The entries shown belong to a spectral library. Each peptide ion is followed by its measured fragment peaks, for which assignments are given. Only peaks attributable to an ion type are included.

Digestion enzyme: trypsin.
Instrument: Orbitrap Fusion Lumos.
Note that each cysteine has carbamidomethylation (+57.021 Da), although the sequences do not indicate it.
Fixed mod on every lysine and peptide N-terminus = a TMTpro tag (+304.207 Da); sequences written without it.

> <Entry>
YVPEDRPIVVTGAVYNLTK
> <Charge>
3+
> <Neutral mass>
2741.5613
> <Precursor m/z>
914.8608
# Mass,Relative intensity,assignment
305.214,28,tag ion
440.283,18,a1+
451.320,76,y1+
468.277,83,b1+
532.788,22,b6++
539.352,12,a2+
552.367,81,y2+
567.345,100,b2+
572.800,10,b7-NH3++
665.451,36,y3+
687.391,10,b9++
736.924,10,b10++
737.425,11,b10++ isotope
779.494,43,y4+
793.442,20,b4+
815.962,17,b12++
851.477,49,b13++
901.010,50,b14++
908.467,36,b5+
918.056,40,y14++
942.556,40,y5+
1039.564,41,b16++
1040.066,71,b16++ isotope
1047.539,21,b6-NH3+
1088.618,31,y17++
1089.118,58,y17++ isotope
1096.108,17,b17++
1096.605,38,b17++ isotope
1138.144,22,y18++
1146.628,13,b18++
1147.130,22,b18++ isotope
1169.685,14,y8+
1678.995,11,y13+
1701.952,10,b13+
1773.027,10,a14+
1801.015,9,b14+
1802.029,12,b14+ isotope
$$$$
Conf.: 0.99